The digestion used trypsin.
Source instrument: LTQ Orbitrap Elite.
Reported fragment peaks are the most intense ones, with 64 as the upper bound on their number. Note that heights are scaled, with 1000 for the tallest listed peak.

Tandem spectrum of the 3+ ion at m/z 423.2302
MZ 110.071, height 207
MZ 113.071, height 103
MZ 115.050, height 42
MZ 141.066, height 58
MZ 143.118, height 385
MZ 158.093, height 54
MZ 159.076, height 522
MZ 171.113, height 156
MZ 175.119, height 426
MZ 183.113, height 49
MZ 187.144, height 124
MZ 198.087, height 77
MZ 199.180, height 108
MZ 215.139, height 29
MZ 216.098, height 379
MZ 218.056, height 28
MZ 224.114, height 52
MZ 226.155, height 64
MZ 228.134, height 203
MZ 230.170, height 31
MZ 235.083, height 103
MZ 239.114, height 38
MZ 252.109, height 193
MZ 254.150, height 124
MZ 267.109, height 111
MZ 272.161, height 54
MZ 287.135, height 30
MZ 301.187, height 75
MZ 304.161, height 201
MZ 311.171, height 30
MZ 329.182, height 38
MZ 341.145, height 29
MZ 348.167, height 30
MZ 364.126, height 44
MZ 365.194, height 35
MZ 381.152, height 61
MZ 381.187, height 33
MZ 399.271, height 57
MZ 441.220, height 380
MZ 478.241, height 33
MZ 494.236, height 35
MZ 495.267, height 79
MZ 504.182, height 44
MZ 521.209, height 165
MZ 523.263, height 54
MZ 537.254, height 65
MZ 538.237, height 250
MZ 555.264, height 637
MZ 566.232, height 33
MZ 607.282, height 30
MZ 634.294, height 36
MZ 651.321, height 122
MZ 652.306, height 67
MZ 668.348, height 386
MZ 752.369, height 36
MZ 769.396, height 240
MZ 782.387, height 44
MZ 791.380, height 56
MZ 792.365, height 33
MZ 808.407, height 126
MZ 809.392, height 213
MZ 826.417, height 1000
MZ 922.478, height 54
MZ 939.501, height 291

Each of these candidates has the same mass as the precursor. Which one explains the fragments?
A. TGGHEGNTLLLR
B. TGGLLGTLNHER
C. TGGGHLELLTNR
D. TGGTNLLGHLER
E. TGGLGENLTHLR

B = TGGLLGTLNHER.

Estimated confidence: 99%
Assignments: y1 = 175.119 | y2 = 304.161 | y3 = 441.220 | y4 = 555.264 | y5 = 668.348 | y6 = 769.396 | y7 = 826.417 | y8 = 939.501 | b2 = 159.076 | b3 = 216.098 | b4 = 329.182 | y1-NH3 = 158.093 | y2-NH3 = 287.135 | y4-H2O = 537.254 | y4-NH3 = 538.237 | y5-NH3 = 651.321 | y6-NH3 = 752.369 | y7-H2O = 808.407 | y7-NH3 = 809.392 | y8-NH3 = 922.478 | b2-H2O = 141.066 | b3-H2O = 198.087 | b4-H2O = 311.171 | a4 = 301.187 | internal GG = 115.050 | internal GL-CO = 143.118 | internal GL = 171.113 | internal TL-CO = 187.144 | internal TL = 215.139 | internal NH-CO = 224.114 | internal LN = 228.134 | internal HE-CO = 239.114 | internal NH = 252.109 | internal LGT-H2O = 254.150 | internal HE = 267.109 | internal LGT = 272.161 | internal LNH = 365.194 | internal NHE = 381.152 | internal LNHE = 494.236 | imm(H) = 110.071